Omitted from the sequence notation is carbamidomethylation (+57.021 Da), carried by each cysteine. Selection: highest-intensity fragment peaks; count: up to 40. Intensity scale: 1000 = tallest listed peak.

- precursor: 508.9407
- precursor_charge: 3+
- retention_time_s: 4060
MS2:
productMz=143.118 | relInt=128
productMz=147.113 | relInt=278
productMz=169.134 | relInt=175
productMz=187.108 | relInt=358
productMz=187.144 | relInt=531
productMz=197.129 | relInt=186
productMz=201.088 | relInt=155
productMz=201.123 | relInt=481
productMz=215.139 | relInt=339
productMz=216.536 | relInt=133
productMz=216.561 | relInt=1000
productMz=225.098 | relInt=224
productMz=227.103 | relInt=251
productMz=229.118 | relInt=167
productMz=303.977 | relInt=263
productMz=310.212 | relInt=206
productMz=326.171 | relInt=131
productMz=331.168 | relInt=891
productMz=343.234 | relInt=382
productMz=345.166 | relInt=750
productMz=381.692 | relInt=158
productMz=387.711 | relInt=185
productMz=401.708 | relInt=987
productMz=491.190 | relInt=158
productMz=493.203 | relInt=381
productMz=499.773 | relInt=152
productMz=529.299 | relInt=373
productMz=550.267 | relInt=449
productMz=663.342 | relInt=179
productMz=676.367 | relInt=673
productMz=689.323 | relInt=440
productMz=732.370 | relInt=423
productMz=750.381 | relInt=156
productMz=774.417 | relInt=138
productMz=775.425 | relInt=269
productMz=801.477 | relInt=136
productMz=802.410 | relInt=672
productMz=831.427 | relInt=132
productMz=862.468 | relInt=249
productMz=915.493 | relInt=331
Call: SHPEVISVFGEPVK (confidence 99%)
PTMs: none | Chemical formula: C70H109N17O21 | Calculated monoisotopic mass: 1523.7984 Da | Precursor error: +1.2 ppm | Share of listed intensity explained: 26% | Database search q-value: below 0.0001 | Measured neutral mass: 1523.800 Da
Annotated peaks: 147.113 is y1, 225.098 is b2, 326.171 is internal PEV, 343.234 is y3, 529.299 is y5, 550.267 is b5, 663.342 is b6, 676.367 is y6, 732.370 is b7-H2O, 750.381 is b7, 862.468 is y8

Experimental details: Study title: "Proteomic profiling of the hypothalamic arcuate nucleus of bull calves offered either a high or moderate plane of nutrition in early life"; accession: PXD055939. organism=Bos taurus. Sample conditions: material: hypothalamic arcuate nucleus. Digest: trypsin. MS2 spectra: HCD, acquired on Q Exactive HF.